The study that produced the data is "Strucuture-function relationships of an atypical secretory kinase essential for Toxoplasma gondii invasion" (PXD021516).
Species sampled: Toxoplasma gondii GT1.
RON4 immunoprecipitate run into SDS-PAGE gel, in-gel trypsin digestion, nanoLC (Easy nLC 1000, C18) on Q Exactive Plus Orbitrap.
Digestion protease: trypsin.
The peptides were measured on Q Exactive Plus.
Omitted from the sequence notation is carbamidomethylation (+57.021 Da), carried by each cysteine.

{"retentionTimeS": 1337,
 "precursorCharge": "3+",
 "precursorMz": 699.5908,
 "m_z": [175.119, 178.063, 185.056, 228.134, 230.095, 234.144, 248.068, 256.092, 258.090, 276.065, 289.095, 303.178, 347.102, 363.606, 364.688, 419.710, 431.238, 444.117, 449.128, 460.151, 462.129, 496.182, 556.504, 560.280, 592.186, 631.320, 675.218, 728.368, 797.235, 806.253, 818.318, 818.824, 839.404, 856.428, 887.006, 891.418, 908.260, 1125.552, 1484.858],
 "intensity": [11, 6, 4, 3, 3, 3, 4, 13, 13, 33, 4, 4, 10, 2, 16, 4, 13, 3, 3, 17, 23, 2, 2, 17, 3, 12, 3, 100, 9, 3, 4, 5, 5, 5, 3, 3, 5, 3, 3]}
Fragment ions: y1 (175.119), y2 (303.178), y3 (431.238), y4 (560.280), y5 (631.320), y6 (728.368), y6^2 (364.688), y7 (856.428), y13^2 (818.318), b2 (276.065), b3 (347.102), b4 (462.129), y7-17 (839.404), y7-18^2 (419.710), b4-18 (444.117), a2 (248.068), internal-PC-28 (230.095), internal-PC (258.090), internal-CQ (289.095), internal-CCQ (449.128), internal-DPCS (460.151), y13^2 isotope (818.824)
Assignment: DCADPCSDCCQPAEQQR - 99%
Modifications: only the fixed ones | Formula: C77H121N27O34S4 | Monoisotopic mass: 2095.7452 Da | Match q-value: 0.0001 | Organism: Toxoplasma gondii | Residues whose order the peaks leave open: D1-C2, P5-C10